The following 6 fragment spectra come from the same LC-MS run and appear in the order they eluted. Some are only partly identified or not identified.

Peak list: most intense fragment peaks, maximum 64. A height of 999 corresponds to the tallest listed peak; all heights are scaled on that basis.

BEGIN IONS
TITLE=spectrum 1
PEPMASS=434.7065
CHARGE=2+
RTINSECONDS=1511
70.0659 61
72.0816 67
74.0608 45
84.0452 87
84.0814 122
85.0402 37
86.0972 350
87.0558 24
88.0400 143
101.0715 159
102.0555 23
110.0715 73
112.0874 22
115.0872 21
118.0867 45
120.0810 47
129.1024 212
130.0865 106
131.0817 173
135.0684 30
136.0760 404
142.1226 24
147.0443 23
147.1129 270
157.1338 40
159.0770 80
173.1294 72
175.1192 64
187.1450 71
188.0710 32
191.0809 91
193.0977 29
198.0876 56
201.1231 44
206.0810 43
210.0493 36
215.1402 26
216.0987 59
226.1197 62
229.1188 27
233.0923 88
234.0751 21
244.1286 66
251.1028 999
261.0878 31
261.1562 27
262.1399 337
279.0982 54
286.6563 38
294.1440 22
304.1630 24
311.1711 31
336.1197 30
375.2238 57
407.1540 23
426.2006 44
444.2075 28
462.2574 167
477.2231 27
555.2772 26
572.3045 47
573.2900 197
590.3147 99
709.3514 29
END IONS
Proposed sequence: DYQSIDK (confidence 85%)
Ions assigned: a2 (251.1028) | Imm-Y (136.0760) | Imm-L/I (86.0972) | y2 (262.1399) | y1 (147.1129) | y1-H2O (129.1024) | y5-NH3 (573.2900) | y4 (462.2574) | Imm-Q (101.0715) | a1 (88.0400) | Imm-K-NH3 (84.0814) | y1-NH3 (130.0865) | y5 (590.3147) | Imm-Q-NH3 (84.0452) | internal-SI-CO (173.1294) | y2-H2O (244.1286) | internal-QS (216.0987) | y3 (375.2238) | internal-QS-H2O (198.0876) | b2 (279.0982) | y5-H2O (572.3045) | internal-SI (201.1231) | y5-H2O^2 (286.6563) | b2-H2O (261.0878) | internal-QSID (444.2075) | internal-ID (229.1188) | b3 (407.1540)

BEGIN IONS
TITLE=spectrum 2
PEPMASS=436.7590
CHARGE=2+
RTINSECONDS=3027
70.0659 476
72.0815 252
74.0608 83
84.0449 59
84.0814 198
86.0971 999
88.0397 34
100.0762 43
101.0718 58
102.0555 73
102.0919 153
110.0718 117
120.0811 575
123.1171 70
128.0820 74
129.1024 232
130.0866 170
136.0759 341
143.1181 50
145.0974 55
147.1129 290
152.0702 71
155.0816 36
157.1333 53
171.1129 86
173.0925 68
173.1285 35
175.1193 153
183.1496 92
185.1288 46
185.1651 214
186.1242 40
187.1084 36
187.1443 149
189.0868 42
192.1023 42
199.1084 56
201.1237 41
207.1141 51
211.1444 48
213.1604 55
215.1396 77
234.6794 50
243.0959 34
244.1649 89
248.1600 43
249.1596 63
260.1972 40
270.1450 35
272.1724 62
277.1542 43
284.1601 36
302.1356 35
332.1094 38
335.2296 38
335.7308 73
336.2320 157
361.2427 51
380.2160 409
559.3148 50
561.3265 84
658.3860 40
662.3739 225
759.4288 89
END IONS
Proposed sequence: LPTAETLK (confidence 85%)
Ions assigned: Imm-L/I (86.0971) | Imm-P (70.0659) | y7^2 (380.2160) | y1 (147.1129) | y1-H2O (129.1024) | y6 (662.3739) | Imm-K-NH3 (84.0814) | y1-NH3 (130.0866) | a2 (183.1496) | y7 (759.4288) | y5 (561.3265) | Imm-T (74.0608) | Imm-E (102.0555) | Imm-E-H2O (84.0449) | y3 (361.2427) | b2 (211.1444) | y2 (260.1972) | internal-PTA (270.1450) | internal-TAE (302.1356)

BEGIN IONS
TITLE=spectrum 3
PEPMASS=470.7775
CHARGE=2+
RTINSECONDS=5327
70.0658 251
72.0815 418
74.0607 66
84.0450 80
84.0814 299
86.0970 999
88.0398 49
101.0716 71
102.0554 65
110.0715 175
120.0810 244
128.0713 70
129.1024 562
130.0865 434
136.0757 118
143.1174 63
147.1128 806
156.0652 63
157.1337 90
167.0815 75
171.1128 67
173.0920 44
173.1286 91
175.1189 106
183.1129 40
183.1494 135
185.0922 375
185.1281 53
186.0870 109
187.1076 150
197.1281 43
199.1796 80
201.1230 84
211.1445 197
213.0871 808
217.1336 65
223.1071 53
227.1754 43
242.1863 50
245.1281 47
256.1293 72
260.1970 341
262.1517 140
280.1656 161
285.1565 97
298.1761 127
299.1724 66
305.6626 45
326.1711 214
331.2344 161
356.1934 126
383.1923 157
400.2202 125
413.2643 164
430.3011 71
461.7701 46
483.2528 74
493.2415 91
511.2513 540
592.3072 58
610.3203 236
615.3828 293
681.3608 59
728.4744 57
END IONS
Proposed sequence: LPDGIGQLK (confidence 55%)
Ions assigned: Imm-L/I (86.0970) | y1 (147.1128) | y1-H2O (129.1024) | y1-NH3 (130.0865) | y2 (260.1970) | Imm-K-NH3 (84.0814) | y6 (615.3828) | Imm-P (70.0658) | b3 (326.1711) | b2 (211.1445) | b4 (383.1923) | a2 (183.1494) | a3 (298.1761) | internal-GIGQ (356.1934) | Imm-Q-NH3 (84.0450) | Imm-Q (101.0716) | internal-IGQ (299.1724) | b7 (681.3608) | y2-H2O (242.1863) | Imm-D (88.0398) | parent-H2O^2 (461.7701)

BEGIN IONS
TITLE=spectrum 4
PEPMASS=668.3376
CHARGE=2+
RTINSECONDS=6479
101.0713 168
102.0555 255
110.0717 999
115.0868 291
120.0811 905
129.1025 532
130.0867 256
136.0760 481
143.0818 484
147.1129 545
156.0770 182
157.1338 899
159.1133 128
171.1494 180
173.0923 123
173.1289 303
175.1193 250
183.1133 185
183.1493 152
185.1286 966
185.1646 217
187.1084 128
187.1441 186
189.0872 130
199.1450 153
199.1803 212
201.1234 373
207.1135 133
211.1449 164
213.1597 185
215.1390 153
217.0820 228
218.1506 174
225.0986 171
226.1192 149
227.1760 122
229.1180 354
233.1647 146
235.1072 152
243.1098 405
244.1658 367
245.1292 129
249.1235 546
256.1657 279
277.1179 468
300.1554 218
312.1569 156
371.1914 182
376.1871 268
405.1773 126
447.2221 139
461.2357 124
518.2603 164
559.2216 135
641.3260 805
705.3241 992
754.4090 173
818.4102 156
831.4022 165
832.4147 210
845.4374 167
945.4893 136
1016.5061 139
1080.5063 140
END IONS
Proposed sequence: AALDFLPM[+15.9949]DQAK (confidence 99%)
Ions assigned: y6 (705.3241) | Imm-F (120.0811) | y6-CH4SO (641.3260) | y1 (147.1129) | y1-H2O (129.1025) | b2 (143.0818) | y2-NH3 (201.1234) | a2 (115.0868) | b3 (256.1657) | internal-LDF (376.1871) | y1-NH3 (130.0867) | internal-ALD (300.1554) | b4 (371.1914) | y2 (218.1506) | y7-CH4SO (754.4090) | Imm-Q (101.0713) | b5 (518.2603) | y7 (818.4102) | y9 (1080.5063) | internal-ALDF (447.2221) | y9-CH4SO (1016.5061) | internal-PM[+15.9949]DQA (559.2216) | y4 (461.2357)

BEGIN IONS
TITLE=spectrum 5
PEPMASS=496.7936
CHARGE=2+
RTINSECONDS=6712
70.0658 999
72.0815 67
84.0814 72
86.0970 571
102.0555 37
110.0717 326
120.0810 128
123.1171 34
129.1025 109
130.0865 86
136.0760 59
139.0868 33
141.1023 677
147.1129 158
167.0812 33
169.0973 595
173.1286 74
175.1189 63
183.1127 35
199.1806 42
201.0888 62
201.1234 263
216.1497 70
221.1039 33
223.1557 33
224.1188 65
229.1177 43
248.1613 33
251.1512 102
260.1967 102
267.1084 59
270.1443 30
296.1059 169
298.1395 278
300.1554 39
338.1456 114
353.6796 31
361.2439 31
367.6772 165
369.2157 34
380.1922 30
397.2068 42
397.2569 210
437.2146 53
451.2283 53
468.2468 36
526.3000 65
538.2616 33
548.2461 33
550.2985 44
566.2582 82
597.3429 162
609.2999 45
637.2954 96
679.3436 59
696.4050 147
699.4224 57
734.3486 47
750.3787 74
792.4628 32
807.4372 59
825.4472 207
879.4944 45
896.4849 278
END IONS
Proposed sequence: ISFNGLLTK (confidence 75%)
Ions assigned: Imm-L/I (86.0970) | b2 (201.1234) | y1 (147.1129) | Imm-F (120.0810) | y1-H2O (129.1025) | y1-NH3 (130.0865) | a2 (173.1286) | Imm-K-NH3 (84.0814) | y8 (879.4944) | b2-H2O (183.1127) | y2 (248.1613) | y7 (792.4628) | y3 (361.2439)

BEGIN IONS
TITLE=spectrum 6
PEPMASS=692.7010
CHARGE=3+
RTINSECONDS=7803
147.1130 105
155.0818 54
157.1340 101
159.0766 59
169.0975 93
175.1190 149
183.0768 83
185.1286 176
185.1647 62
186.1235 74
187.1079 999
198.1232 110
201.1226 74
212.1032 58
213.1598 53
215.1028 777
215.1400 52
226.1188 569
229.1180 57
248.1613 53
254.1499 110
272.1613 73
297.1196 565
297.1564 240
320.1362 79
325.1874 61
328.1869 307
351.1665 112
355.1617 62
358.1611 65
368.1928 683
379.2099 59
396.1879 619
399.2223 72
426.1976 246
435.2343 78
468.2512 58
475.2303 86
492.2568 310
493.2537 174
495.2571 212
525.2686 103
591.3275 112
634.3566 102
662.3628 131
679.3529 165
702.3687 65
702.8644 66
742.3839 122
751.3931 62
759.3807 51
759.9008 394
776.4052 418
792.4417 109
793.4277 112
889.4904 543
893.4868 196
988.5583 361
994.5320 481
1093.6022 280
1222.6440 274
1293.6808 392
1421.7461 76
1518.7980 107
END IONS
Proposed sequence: unidentified

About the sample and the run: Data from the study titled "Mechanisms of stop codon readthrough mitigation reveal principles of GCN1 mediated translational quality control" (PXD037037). Organisms in this study: Caenorhabditis elegans and Homo sapiens. Peptides were produced with trypsin as the protease. Mass spectrometer: Q Exactive HF. Fragmentation method: HCD.